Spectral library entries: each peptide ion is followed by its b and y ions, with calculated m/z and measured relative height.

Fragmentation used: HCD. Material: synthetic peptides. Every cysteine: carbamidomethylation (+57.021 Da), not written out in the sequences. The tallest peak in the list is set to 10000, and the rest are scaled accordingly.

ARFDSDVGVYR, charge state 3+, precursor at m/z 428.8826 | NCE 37
848.390:200 <b8>
692.300:7700 <b6>
593.341:800 <y5>
577.273:1000 <b5>
494.272:10000 <y4>
490.241:3000 <b4>
437.251:1200 <y3>
375.214:300 <b3>
338.182:3601 <y2>
228.146:900 <b2>
175.119:2800 <y1>

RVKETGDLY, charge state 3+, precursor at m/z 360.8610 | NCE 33
786.410:6099 <b7>
671.383:2300 <b6>
614.362:500 <b5>
513.314:2100 <b4>
393.709:5498 <b7++>
384.272:2000 <b3>
336.195:1000 <b6++>
307.685:500 <b5++>
257.161:400 <b4++>
256.177:2000 <b2>
182.081:10000 <y1>

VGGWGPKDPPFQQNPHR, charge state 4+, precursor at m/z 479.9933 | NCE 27
1120.565:100 <y9>
1023.512:100 <y8>
926.459:500 <y7>
909.445:100 <y16++>
894.447:300 <b9>
797.394:500 <b8>
779.391:1300 <y6>
759.384:800 <y13++>
730.873:600 <y12++>
682.367:100 <b7>
651.332:2500 <y5>
633.817:200 <b12++>
618.299:100 <y10++>
606.633:10000 <y16+++>
587.625:1200 <y15+++>
569.788:300 <b11++>
568.618:300 <y14+++>
560.786:4399 <y9++>
523.274:2000 <y4>
512.260:800 <y8++>
506.592:400 <y13+++>
496.253:800 <b10++>
487.585:200 <y12+++>
463.733:200 <y7++>
457.219:100 <b5>
447.727:900 <b9++>
409.231:3101 <y3>
400.198:100 <b4>
399.201:500 <b8++>
390.199:300 <y6++>
374.193:500 <y9+++>
326.170:300 <y5++>
312.178:200 <y2>
262.140:200 <y4++>
205.119:500 <y3++>
175.119:700 <y1>
157.097:600 <b2>

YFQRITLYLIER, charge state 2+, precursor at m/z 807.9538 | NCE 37
1440.789:1899 <b11>
1311.746:1000 <b10>
1198.662:3401 <b9>
1085.578:3799 <b8>
1020.609:3201 <y8>
922.515:2400 <b7>
907.525:4800 <y7>
809.430:400 <b6>
806.477:2200 <y6>
708.383:500 <b5>
693.393:2300 <y5>
595.299:1400 <b4>
588.859:500 <y9++>
530.330:1200 <y4>
439.198:600 <b3>
417.246:800 <y3>
405.219:400 <b6++>
311.139:1000 <b2>
304.162:900 <y2>
175.119:10000 <y1>

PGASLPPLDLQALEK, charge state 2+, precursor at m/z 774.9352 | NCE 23
1402.758:100 <b14>
1323.752:200 <y12>
1236.720:400 <y11>
1123.636:10000 <y10>
1026.583:600 <y9>
848.451:300 <b9>
816.446:100 <y7>
733.424:100 <b8>
701.419:400 <y6>
562.322:1100 <y10++>
523.287:400 <b6>
460.277:100 <y4>
426.235:6299 <b5>
313.151:800 <b4>
276.155:200 <y2>
226.119:800 <b3>
155.081:100 <b2>
147.113:100 <y1>

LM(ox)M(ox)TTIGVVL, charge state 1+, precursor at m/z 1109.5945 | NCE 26
879.431:10000 <b8>
780.363:2698 <b7>
723.342:6294 <b6>
610.258:5620 <b5>
509.210:3372 <b4>
408.162:2247 <b3>
261.127:1011 <b2>

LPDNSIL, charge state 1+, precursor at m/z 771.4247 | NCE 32
658.341:4600 <y6>
640.330:3501 <b6>
527.246:10000 <b5>
440.214:3701 <b4>
326.171:2100 <b3>
245.186:500 <y2>
211.144:2000 <b2>

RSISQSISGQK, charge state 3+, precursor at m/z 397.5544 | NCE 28
772.431:200 <b7>
659.347:3799 <b6>
619.341:4299 <y6>
572.315:2800 <b5>
532.309:2800 <y5>
444.257:2900 <b4>
430.235:300 <b8++>
419.225:10000 <y4>
357.224:3899 <b3>
332.193:1700 <y3>
330.177:300 <b6++>
275.171:600 <y2>
244.140:600 <b2>
210.116:300 <y4++>
147.113:3101 <y1>

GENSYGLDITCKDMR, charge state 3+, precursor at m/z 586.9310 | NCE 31
1208.576:1801 <y10>
1038.471:2800 <y8>
923.444:1400 <y7>
810.360:4299 <y6>
786.861:3999 <y13++>
729.839:3101 <y12++>
709.312:2400 <y5>
686.323:5400 <y11++>
604.792:10000 <y10++>
576.281:1600 <y9++>
549.281:900 <y4>
519.739:2100 <y8++>
462.225:1300 <y7++>
421.186:900 <y3>
405.683:300 <y6++>
388.146:700 <b4>
306.159:8701 <y2>
301.114:700 <b3>
187.071:4800 <b2>
175.119:1300 <y1>

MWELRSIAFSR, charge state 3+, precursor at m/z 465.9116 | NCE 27
680.373:200 <y6>
632.844:10000 <y10++>
539.804:7202 <y9++>
480.257:700 <y4>
475.283:1801 <y8++>
418.741:200 <y7++>
409.219:200 <y3>
318.127:600 <b2>
175.119:200 <y1>

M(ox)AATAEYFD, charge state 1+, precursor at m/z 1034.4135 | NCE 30
754.308:1300 <b7>
591.244:2800 <b6>
573.219:3799 <y4>
462.202:2600 <b5>
391.165:4299 <b4>
290.117:5498 <b3>
281.113:1700 <y2>
219.080:10000 <b2>

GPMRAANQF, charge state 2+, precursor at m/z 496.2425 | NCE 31
837.404:1300 <y7>
826.399:3999 <b8>
706.363:700 <y6>
698.340:10000 <b7>
584.297:7500 <b6>
513.260:1899 <b5>
479.225:900 <y4>
442.223:2500 <b4>
413.703:2100 <b8++>
408.188:500 <y3>
349.674:2800 <b7++>
294.145:1000 <y2>
166.086:5200 <y1>
155.081:1801 <b2>

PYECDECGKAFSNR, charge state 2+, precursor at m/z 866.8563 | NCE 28
1635.653:900 <y13>
1558.594:500 <b13>
1472.589:3101 <y12>
1444.551:400 <b12>
1357.519:1600 <b11>
1343.547:4800 <y11>
1210.450:2000 <b10>
1183.516:3401 <y10>
1139.413:2000 <b9>
1068.489:5498 <y9>
954.297:400 <b7>
939.447:5000 <y8>
818.330:6802 <y13++>
794.266:1600 <b6>
779.416:3601 <y7>
736.798:10000 <y12++>
722.394:1100 <y6>
672.277:3401 <y11++>
665.224:4800 <b5>
594.299:6099 <y5>
550.197:1899 <b4>
523.262:4199 <y4>
390.166:4299 <b3>
376.194:5000 <y3>
289.162:1000 <y2>
261.123:4099 <b2>
175.119:1400 <y1>